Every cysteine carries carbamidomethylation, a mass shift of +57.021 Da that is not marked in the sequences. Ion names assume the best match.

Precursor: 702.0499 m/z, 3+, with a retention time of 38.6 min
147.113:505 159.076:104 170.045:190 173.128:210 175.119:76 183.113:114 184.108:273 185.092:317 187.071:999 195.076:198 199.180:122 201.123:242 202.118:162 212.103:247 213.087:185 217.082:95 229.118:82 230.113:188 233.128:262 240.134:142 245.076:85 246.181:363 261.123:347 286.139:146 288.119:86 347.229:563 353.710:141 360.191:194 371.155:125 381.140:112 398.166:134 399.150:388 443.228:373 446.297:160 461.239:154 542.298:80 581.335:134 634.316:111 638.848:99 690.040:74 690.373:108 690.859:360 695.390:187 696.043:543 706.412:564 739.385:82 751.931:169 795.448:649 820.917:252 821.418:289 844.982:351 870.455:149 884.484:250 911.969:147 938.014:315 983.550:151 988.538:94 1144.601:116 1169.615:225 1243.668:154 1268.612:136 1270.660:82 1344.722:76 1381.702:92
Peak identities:
ion	m/z
y1 +K	147.113
y2 +V	246.181
y3 +T	347.229
y4 +V	446.297
y6 +PY	706.412
y6(2+)	353.710
y10(2+)	581.335
y11(2+) +D	638.848
y12(2+) +L	695.390
y13(2+) +L	751.931
y14(2+) +S	795.448
y15(2+) +V	844.982
y17(2+) +GE	938.014
y18(2+) +T	988.538
b2 +QT	230.113
b2-H2O	212.103
b2-NH3	213.087
b4-H2O	398.166
b4-NH3	399.150
b12-NH3	1268.612
b12-H2O(2+)	634.316
b13-NH3	1381.702
b13-H2O(2+)	690.859
b14-H2O(2+)	739.385
b15-H2O(2+)	820.917
b16-H2O(2+)	870.455
a2	202.118
prec-H2O(3+)	696.043
int(TG)	159.076
int(SL-CO)	173.128
int(SL-H2O)	183.113
int(GE)	187.071
int(SL)	201.123
int(EV)	229.118
int(PY-CO)	233.128
int(PY)	261.123
int(GEV)	286.139
int(TGE)	288.119
int(PYV)	360.191
int(PYVT)	461.239
b15-H2O(2+) 13C	821.418
Rank 1: QTGEVSLLDREGIPYVTVK
Assignment confidence: near certain
Modifications: none
Chemical formula: C93H154N24O31
Calculated monoisotopic mass: 2103.1212 Da
Mass error: +3.2 ppm
Bond coverage: 13 of 18
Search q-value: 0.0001
Neutral mass: 2103.128 Da
Residues the ladder does not order: G3-E4, R10-I13, P14-Y15

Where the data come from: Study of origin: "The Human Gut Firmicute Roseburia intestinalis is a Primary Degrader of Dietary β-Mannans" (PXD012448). The sample was taken from Roseburia intestinalis L1-82. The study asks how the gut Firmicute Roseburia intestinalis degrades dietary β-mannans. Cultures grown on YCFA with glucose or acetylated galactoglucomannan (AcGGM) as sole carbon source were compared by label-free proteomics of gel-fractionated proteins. Digestion enzyme: trypsin. Fragmentation by HCD; spectra measured on Q Exactive.